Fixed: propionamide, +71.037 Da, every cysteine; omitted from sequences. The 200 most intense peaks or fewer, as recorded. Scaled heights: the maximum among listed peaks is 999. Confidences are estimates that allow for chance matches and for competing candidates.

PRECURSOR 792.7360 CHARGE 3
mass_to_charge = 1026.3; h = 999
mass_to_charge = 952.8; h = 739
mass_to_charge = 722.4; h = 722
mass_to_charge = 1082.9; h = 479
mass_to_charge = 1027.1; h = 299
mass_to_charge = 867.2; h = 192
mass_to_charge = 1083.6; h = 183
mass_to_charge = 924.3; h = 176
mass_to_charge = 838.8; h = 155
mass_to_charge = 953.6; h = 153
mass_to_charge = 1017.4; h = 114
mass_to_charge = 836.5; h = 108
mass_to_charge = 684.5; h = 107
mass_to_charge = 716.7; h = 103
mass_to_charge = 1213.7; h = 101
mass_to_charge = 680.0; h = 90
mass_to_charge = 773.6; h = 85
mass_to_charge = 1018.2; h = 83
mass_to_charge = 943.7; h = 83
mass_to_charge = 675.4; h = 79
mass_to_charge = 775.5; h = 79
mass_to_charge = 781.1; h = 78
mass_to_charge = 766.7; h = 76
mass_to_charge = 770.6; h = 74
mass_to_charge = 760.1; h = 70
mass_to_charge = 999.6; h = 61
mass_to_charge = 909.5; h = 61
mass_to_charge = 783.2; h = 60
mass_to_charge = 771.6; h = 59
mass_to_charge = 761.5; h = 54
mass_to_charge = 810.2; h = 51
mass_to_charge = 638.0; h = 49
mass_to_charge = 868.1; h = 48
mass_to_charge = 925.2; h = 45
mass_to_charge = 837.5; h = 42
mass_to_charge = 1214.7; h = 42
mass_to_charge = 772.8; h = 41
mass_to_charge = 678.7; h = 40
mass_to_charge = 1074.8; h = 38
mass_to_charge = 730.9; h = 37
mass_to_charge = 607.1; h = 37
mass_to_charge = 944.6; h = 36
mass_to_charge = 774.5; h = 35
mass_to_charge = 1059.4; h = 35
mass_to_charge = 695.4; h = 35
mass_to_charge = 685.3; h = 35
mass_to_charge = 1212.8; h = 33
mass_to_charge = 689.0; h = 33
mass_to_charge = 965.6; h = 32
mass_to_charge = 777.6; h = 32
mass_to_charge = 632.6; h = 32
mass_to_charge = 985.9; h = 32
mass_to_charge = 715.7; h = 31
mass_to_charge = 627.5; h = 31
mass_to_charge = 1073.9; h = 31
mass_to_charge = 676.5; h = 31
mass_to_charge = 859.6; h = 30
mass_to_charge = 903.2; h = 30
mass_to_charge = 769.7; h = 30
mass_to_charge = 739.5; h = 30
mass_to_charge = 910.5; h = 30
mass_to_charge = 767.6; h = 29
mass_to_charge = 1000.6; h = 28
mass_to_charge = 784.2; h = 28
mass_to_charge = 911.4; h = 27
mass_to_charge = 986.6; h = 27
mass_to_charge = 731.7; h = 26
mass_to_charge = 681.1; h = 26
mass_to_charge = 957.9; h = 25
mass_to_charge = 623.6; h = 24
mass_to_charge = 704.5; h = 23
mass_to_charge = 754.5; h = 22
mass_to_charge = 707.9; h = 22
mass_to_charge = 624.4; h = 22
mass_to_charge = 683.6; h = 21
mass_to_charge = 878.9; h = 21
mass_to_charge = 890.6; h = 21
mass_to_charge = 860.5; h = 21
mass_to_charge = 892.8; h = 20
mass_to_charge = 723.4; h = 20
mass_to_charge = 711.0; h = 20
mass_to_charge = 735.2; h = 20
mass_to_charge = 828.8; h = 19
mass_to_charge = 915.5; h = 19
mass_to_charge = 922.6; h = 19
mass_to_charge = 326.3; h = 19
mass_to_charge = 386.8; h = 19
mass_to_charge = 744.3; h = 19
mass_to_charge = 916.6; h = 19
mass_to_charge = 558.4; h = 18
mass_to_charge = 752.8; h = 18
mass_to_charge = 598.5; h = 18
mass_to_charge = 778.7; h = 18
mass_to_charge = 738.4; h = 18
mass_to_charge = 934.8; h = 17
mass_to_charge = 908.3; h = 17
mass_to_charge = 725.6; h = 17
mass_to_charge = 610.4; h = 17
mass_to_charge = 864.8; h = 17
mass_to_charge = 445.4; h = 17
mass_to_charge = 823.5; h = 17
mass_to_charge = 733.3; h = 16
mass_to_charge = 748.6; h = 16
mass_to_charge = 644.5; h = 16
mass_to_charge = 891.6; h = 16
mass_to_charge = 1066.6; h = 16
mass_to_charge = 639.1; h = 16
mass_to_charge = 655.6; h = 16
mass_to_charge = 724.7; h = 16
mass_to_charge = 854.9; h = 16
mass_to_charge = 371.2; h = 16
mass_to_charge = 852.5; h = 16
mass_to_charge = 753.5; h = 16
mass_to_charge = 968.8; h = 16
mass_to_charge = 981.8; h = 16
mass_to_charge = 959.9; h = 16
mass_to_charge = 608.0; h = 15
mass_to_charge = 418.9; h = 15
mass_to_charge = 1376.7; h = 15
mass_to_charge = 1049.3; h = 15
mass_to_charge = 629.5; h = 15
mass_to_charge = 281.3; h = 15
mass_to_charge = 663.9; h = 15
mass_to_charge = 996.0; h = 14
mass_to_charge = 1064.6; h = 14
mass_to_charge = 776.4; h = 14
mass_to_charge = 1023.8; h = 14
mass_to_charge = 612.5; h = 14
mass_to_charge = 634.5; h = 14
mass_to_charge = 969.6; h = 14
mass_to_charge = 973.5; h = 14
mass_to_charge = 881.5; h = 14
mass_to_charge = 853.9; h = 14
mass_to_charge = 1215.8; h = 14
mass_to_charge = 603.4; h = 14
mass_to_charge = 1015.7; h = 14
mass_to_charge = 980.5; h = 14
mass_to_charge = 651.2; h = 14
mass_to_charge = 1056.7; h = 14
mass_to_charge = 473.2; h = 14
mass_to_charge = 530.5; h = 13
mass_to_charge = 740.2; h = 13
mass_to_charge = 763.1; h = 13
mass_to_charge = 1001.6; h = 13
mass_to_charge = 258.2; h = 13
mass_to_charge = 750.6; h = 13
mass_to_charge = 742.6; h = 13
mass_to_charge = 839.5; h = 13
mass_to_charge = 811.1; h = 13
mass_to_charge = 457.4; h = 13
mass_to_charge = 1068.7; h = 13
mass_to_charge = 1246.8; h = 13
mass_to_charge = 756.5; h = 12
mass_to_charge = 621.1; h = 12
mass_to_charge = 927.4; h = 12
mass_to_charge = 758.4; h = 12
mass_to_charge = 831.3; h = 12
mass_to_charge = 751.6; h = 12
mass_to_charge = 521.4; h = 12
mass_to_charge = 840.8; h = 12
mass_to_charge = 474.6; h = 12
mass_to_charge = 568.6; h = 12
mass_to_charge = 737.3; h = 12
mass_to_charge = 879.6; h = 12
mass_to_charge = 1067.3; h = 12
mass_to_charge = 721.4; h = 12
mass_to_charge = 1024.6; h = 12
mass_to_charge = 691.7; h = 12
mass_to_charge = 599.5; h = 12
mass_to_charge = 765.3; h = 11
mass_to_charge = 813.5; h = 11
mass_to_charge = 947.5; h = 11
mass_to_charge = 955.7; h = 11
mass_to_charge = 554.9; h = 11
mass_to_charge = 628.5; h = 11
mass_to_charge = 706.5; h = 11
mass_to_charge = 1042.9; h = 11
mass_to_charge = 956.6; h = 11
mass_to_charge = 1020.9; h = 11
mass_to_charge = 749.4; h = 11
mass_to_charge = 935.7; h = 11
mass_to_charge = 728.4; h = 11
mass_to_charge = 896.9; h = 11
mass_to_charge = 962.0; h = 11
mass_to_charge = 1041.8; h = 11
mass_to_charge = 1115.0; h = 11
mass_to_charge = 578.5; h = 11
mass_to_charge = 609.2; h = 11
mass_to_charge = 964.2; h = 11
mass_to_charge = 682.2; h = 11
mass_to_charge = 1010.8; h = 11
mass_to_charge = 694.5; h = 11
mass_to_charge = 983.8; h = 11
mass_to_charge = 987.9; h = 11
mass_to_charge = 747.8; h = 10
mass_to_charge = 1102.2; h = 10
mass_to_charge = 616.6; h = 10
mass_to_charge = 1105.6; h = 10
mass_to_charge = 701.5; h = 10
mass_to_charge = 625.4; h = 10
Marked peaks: 638.0 y11++, 684.5 y20+++ or b7-NH3+, 695.4 y12++, 704.5 y6+, 722.4 y21+++, 730.9 y13++, 775.5 y7+, 776.4 y7+ 13C, 838.8 y16++, 867.2 y17++, 924.3 y18++, 952.8 y19++, 1017.4 y20-H2O++ or y20-NH3++, 1026.3 y20++, 1082.9 y21++
What it could be:
- VLIFGNGGSAADSQHFATELVSR (99%)
Modifications: none
Elemental formula: C104H162N30O34
Calculated mass: 2375.1870 Da
Explained intensity: 44%
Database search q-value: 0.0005
Precursor neutral mass: 2375.186 Da
Order not fixed by the main ion series: V1-L2, G8-A10, S13-F16, T18-R23

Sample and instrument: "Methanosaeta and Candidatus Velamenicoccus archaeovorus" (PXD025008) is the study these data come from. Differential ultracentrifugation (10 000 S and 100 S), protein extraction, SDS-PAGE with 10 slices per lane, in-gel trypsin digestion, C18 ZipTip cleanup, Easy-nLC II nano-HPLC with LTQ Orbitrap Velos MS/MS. Sample conditions: run type: fraction series; organism: Methanosaeta and Candidatus Velamenicoccus archaeovorus (enrichment culture); material: cells; medium: methanogenic medium with limonene as carbon source; fraction: gel slice 10. Digestion: trypsin. Peptides were fragmented with CID and the spectra were recorded on LTQ Orbitrap Velos. MS2 resolution: low (0.5 m/z tolerance).